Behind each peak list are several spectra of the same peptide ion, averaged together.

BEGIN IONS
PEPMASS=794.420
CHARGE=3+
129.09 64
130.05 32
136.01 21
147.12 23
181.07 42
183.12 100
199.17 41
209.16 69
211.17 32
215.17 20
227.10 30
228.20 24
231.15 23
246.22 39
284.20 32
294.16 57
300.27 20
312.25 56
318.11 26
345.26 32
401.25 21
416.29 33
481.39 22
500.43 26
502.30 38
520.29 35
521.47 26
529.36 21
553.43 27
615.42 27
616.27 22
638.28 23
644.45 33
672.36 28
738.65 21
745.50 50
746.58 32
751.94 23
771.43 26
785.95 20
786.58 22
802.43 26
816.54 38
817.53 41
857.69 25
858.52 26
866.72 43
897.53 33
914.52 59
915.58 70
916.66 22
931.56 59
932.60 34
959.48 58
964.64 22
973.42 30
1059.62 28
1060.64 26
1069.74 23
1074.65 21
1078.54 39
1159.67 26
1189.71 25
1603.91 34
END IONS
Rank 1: EPPITLKPSETEQDATEVAVVK (99%)
Elemental formula: C104H173N25O38; Stretches of unproven order: E1-P2, P3-I4, L6-E12, E17-V18
Assignments:
ion	m/z
y1+	147.12
y2+	246.22
y3+	345.26
y4+	416.29
y6+	644.45
y7+	745.50
y8+	816.54
y9+	931.56
y10+	1059.62
y17+++	615.42
y18++	973.42
y20++	1078.54
b2+	227.10
y1-H2O+	129.09
b5-H2O+	520.29
b8-H2O+	858.52
b10-H2O+	1074.65
a2+	199.17
y9+ isotope	932.60

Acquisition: Sample: Zea mays. Fragmentation was carried out by HCD. Fragment masses are of low resolution, good to about 0.5 m/z.